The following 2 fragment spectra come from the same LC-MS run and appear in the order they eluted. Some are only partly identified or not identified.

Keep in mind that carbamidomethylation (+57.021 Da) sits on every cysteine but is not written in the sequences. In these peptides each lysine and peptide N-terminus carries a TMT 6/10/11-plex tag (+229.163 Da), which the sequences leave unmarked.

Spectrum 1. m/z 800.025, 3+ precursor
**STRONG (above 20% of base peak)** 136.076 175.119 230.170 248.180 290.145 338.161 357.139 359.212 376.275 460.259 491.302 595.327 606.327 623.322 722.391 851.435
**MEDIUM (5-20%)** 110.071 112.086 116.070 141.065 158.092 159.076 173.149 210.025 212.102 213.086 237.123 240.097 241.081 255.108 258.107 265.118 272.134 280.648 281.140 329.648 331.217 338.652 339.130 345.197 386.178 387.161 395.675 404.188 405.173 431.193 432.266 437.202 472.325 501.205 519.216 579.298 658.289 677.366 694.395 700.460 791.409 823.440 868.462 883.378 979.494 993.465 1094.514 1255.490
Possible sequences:
1. ETYVEQEQGEN[+0.9840]AN[+0.9840]DRNDR	75%
2. ETYVEQEQ[+0.9840]GENAN[+0.9840]DRNDR	15%
The site of the modification is ambiguous.
Taxon: Homo sapiens
Peak assignments, taking the likeliest candidate: immonium R-17 (112.086), immonium Y (136.076), y1-17 (158.092), y1 (175.119), intact tag (230.170), int. TY-28 (237.123), int. EQ-18 (240.097), int. EQ (258.107), int. TY (265.118), y2-18 (272.134), y4^2 (280.648), y2 (290.145), y5-17^2 (329.648), a1 (331.217), y5^2 (338.161), b1 (359.212), y3-18 (386.178), y3-17 (387.161), y6^2 (395.675), y3 (404.188), y7^2 (431.193), a2 (432.266), b2 (460.259), int. N[+0.9840]DRN (501.205), a3 (595.327), b3 (623.322), y5-17 (658.289), a4 (694.395), b4 (722.391), a5 (823.440), b5 (851.435), b6 (979.494)

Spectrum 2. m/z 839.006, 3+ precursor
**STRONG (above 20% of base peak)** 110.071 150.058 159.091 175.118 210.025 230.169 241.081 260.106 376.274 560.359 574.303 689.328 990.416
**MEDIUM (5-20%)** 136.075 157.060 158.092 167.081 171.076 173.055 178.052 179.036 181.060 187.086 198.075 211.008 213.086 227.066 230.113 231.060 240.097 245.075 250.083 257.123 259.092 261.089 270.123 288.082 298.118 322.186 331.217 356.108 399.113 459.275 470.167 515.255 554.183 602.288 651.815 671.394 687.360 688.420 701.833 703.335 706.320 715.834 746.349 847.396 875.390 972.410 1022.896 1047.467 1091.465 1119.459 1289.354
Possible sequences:
1. TQDDGEDENN[+0.9840]TWN[+0.9840]GNSTQQM	20%
2. TQDDGEDENNTWN[+0.9840]GN[+0.9840]STQQM	20%
3. TQDDGEDEN[+0.9840]NTWN[+0.9840]GNSTQQM	15%
4. TQDDGEDENNTWN[+0.9840]GNSTQ[+0.9840]QM	15%
5. other	30%
The site of the modification is ambiguous.
Peak assignments, taking the likeliest candidate: y1 (150.058), immonium W (159.091), intact tag (230.169), y2-18 (260.106), y2-17 (261.089), int. DDG (288.082), b1 (331.217), b2 (459.275), b3 (574.303), b4 (689.328), b5 (746.349), a6 (847.396), b6 (875.390), b7-18 (972.410), b7 (990.416), a8 (1091.465), b8 (1119.459)

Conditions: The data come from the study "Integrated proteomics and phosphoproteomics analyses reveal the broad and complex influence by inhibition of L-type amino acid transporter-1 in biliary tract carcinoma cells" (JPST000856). organism=Homo sapiens. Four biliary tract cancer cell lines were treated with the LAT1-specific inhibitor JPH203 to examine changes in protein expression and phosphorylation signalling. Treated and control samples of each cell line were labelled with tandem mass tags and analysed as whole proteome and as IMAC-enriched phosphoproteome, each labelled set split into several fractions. Sample details: strain: KKU-055; material: biliary tract cancer cells; extract: whole proteome. Digestion of the proteins employed trypsin. Note that the instrument was Q Exactive.